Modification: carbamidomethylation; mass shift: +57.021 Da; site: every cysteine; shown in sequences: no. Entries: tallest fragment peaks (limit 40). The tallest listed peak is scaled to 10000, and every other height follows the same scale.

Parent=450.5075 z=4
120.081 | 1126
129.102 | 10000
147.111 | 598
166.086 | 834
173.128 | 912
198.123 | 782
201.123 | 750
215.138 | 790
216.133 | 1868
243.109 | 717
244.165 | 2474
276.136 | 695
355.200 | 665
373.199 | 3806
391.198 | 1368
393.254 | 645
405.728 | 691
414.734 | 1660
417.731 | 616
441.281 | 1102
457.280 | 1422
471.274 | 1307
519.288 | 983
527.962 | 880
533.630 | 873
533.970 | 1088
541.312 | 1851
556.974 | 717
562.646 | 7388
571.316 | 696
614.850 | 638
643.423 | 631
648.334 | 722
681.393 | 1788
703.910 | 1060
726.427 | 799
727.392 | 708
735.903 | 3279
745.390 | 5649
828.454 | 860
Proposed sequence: LSKNQLKELPEKM[+15.9949]PK
How sure: 0.99
Calculated monoisotopic mass: 1798.0023 Da | From protein: Decorin (DCN, P07585) | Residues: 136-150 | Species: Homo sapiens | Residues the ladder does not order: N4-Q5, L6-E8
Peak identities:
mz,ion
147.111,y1
244.165,y2
391.198,y3
519.288,y4
648.334,y5
745.390,y6
373.199,y6²⁺
614.850,y10²⁺
735.903,y12²⁺
533.630,y13³⁺
562.646,y14³⁺
201.123,b2
571.316,b5
471.274,b8²⁺
129.102,y1-H2O
681.393,y6-CH4SO
727.392,y6-H2O
173.128,a2
198.123,internal SK-H2O
216.133,internal SK
243.109,internal NQ
276.136,internal KM[+15.9949]

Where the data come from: The sample under study is from Homo sapiens. Fragmentation type: HCD.